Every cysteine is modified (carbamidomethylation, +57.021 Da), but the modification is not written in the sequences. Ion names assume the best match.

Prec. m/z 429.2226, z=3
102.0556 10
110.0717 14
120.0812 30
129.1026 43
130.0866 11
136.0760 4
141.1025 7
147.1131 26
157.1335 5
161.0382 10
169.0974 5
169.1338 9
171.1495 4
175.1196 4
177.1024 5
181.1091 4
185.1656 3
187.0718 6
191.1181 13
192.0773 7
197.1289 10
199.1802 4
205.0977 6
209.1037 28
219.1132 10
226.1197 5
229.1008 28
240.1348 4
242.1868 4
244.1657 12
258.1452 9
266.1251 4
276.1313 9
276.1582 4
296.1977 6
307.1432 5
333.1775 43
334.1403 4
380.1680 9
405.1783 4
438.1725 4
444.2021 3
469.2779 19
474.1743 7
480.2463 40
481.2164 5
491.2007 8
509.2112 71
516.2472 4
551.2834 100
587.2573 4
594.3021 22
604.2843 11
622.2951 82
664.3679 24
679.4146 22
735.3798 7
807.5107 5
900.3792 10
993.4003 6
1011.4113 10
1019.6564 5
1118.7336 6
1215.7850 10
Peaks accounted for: [(551.2834, "y5"), (622.2951, "b7"), (509.2112, "b6"), (129.1026, "y1-H2O"), (333.1775, "y3"), (480.2463, "y4"), (120.0812, "immonium F"), (209.1037, "b2"), (147.1131, "y1"), (664.3679, "y6"), (594.3021, "a7"), (110.0717, "immonium H"), (191.1181, "internal AF-CO"), (604.2843, "b7-H2O"), (130.0866, "y1-NH3"), (102.0556, "immonium E"), (219.1132, "internal AF"), (258.1452, "y2-H2O"), (380.1680, "b5"), (491.2007, "b6-H2O"), (735.3798, "b8"), (187.0718, "internal GE"), (205.0977, "internal FG"), (481.2164, "a6"), (177.1024, "internal FG-CO"), (266.1251, "b3"), (334.1403, "internal FGE"), (181.1091, "a2"), (405.1783, "internal AFGE"), (276.1582, "y2")]
Interpretation: AHGGGELIAFGEK (confident)
Modifications: none
Formula: C57H88N16O18
Monoisotopic mass: 1284.6463 Da
Precursor mass error: -0.2 ppm
Intensity explained: 72%
Cleavages seen: 10 of 12
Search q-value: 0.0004

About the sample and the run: The sample originates from Trypanosoma brucei. Conditions of this sample: material: cells; time: bloodstream form. The protease used was trypsin. Data were collected on Q Exactive. Where isotope peaks gave a fragment's charge, it was converted to its singly charged m/z.